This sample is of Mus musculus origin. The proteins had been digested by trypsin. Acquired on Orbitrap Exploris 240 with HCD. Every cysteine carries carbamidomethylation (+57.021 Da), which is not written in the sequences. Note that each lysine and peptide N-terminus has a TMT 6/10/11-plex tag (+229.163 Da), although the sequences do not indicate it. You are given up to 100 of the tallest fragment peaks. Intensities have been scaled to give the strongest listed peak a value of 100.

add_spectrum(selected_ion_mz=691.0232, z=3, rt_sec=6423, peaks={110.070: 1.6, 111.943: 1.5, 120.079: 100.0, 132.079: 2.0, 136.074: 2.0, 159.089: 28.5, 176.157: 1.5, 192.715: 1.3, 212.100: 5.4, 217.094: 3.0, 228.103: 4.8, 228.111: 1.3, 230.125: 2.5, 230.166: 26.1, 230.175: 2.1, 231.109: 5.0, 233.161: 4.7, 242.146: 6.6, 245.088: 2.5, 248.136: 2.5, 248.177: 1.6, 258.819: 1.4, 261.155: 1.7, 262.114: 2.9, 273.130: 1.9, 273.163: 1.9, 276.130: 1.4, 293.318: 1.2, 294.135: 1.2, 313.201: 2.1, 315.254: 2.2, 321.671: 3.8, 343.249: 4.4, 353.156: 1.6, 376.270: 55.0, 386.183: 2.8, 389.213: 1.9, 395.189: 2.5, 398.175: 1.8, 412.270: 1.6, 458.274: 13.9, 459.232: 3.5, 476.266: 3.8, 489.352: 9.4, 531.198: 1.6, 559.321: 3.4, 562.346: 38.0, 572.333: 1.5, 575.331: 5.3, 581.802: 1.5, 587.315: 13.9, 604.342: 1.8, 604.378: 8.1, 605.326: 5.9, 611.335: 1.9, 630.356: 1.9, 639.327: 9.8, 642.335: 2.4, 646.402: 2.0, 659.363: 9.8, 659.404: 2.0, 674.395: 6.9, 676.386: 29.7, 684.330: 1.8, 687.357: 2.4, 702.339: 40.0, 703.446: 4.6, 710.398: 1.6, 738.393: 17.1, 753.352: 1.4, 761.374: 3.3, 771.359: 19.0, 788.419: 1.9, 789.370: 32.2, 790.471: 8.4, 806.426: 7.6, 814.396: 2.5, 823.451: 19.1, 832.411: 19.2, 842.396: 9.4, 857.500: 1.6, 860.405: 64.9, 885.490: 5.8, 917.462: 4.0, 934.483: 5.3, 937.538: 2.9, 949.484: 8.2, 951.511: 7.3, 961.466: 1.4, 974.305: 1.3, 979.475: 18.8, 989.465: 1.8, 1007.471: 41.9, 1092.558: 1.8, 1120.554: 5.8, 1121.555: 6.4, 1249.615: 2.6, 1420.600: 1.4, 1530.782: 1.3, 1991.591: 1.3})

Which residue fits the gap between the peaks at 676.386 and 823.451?
Observed 147.065, residue mass 147.068, matched to phenylalanine (F).

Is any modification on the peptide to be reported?
Yes. Reportable: deamidation on N4.

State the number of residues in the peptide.
Its length is 13 residues.

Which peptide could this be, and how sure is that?
LDEN[Deamidated]SAFLQFNWK
Conf.: 99%
Runners-up: nothing close

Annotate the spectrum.
120.079 -> imm(F) | 860.405 -> b6 | 376.270 -> y1 | 1007.471 -> b7 | 702.339 -> b4 | 562.346 -> y2 | 789.370 -> b5 | 676.386 -> y3 | 159.089 -> imm(W) | 230.166 -> intact tag | 832.411 -> a6 | 823.451 -> y4 | 771.359 -> b5-H2O | 979.475 -> a7 | 458.274 -> b2 | 587.315 -> b3 | 659.363 -> y3-NH3 | 842.396 -> b6-H2O | 806.426 -> y4-NH3 | 951.511 -> y5 | 242.146 -> LQ internal | 1121.555 -> b8 isotope | 1120.554 -> b8 | 934.483 -> y5-NH3 | 233.161 -> FL-CO internal | 343.249 -> b1 | 559.321 -> a3 | 761.374 -> a5 | 262.114 -> FN internal | 248.136 -> QF-CO internal | 315.254 -> a1 | 273.163 -> y2-NH3++ | 389.213 -> FLQ internal | 1092.558 -> a8 | 989.465 -> b7-H2O | 684.330 -> b4-H2O | 261.155 -> FL internal | 276.130 -> QF internal